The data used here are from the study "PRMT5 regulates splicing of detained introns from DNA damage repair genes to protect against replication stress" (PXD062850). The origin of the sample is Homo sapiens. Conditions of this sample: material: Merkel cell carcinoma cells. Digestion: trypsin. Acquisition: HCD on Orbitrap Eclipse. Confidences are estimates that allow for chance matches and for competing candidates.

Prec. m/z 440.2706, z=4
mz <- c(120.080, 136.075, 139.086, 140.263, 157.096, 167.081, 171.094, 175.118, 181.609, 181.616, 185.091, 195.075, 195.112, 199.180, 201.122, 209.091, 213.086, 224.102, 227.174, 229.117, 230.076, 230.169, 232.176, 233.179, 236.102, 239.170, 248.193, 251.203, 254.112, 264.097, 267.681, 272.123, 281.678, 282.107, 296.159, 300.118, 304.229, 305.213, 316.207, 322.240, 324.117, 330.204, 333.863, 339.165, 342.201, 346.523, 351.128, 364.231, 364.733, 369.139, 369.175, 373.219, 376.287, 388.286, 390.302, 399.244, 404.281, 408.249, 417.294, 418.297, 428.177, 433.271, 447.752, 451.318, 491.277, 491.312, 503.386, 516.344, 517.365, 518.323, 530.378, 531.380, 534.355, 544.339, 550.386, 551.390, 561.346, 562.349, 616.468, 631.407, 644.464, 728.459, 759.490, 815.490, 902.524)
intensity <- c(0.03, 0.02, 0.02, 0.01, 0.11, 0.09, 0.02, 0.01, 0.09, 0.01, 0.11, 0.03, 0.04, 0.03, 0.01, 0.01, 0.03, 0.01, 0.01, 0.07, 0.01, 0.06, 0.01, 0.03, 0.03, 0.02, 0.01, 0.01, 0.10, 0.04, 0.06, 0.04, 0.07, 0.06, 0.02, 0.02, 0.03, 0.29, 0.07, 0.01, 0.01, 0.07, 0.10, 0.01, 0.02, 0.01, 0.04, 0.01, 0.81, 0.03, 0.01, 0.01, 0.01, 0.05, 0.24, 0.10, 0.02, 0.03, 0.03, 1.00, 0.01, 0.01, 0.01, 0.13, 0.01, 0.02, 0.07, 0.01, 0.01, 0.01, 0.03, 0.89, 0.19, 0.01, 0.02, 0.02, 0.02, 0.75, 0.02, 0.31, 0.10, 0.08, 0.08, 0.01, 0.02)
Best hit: (+304.21)-LLLDPSSPPT(-18.01)K(+304.21) (probable, 90%)
Modifications: a TMTpro tag on the N-terminus, dehydration on T10 and a TMTpro tag on K11; Explained intensity: 73%; Bonds covered: 10 of 10; From protein: Ragulator complex protein LAMTOR1 (LAMTOR1, Q6IAA8); Taxon: Homo sapiens; Measured neutral mass: 1757.053 Da; Residues whose order the peaks leave open: none
Marked peaks: y1 (451.318) | y2 (534.355) | y2²⁺ (267.681) | y3 (631.407) | y3²⁺ (316.207) | y4 (728.459) | y4²⁺ (364.733) | y5 (815.490) | y5²⁺ (408.249) | y6 (902.524) | b1 (418.297) | b2 (531.380) | b3 (644.464) | b4 (759.490) | y2-H2O (516.344) | y5-H2O²⁺ (399.244) | a1 (390.302) | a2 (503.386) | a3 (616.468) | int(PS-CO) (157.096) | int(PS-H2O) (167.081) | int(PS) (185.091) | int(PP) (195.112) | int(LL-CO) (199.180) | int(LD-CO) (201.122) | int(DP) (213.086) | int(LL) (227.174) | int(LD) (229.117) | int(PSS-H2O) (254.112) | int(PSS) (272.123) | int(DPS-H2O) (282.107) | int(DPS) (300.118) | int(LLD) (342.201) | int(PSSP) (369.175) | tag ion (305.213)